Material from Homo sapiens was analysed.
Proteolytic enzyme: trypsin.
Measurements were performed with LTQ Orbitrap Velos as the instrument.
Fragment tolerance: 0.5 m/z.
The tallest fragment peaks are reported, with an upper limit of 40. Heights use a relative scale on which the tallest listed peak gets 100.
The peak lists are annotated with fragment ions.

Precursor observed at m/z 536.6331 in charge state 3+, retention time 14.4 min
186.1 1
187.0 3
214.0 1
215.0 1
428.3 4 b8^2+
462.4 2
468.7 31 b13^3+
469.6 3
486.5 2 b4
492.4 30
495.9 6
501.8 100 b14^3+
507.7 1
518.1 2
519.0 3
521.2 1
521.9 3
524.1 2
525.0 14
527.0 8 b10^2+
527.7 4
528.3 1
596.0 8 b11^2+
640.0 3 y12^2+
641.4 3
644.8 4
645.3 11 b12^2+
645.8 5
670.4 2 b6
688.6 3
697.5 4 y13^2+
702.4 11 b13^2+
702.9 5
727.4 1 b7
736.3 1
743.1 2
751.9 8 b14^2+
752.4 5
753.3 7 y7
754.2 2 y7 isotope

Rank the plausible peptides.
TIDRLAGKPTHVNVS (prob. 0.99)

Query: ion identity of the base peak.
The annotation at m/z 501.8 is b14^3+, which stands for the first 14 residues (TIDRLAGKPTHVNV), charge 3+.

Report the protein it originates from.
Isoform 1 of Immunoglobulin heavy constant alpha 1 (IGHA1, P01876-1), residues 328 to 342.

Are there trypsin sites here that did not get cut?
Missed sites: 1, after R4.

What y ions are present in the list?
y7, y12 and y13.